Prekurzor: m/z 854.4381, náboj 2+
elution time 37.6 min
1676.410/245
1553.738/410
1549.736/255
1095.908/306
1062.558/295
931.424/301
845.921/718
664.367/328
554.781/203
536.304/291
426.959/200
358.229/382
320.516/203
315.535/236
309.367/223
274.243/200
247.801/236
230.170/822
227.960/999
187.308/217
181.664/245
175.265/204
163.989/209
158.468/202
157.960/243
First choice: (tmt)-QC(cam)QNNGIQC(cam)K(tmt) (0.99)
Calculated mass: 1706.8598 Da | Mass error: +1.1 ppm | Backbone bonds with an ion: 5 of 9 | Protein match: Probable E3 ubiquitin-protein ligase HERC2 (HERC2, Q9VR91) | Residues: 2916-2925 | Organism: Drosophila melanogaster | Observed mass: 1706.862 Da | Order not shown by the fragments: C2-Q3, N4-G6, C9-K10
Peak labels:
230.170: tag ion
358.229: b1
536.304: y2
664.367: y3
845.921: parent-NH3 2+
931.424: b6
1062.558: y7

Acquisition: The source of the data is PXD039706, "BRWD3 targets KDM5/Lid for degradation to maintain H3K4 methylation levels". The biological material was derived from Drosophila melanogaster. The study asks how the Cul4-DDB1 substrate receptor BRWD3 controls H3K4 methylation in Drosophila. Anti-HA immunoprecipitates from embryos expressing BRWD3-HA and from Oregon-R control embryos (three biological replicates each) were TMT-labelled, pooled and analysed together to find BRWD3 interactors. Recorded for this sample: material: embryos; time: 18-24 h after egg laying; extract: anti-HA immunoprecipitation; mixed conditions: BRWD3-HA IP and Oregon-R control IP, 3 replicates each. Proteins were subjected to digestion with trypsin. Spectra were acquired by HCD fragmentation; the instrument was Orbitrap Fusion.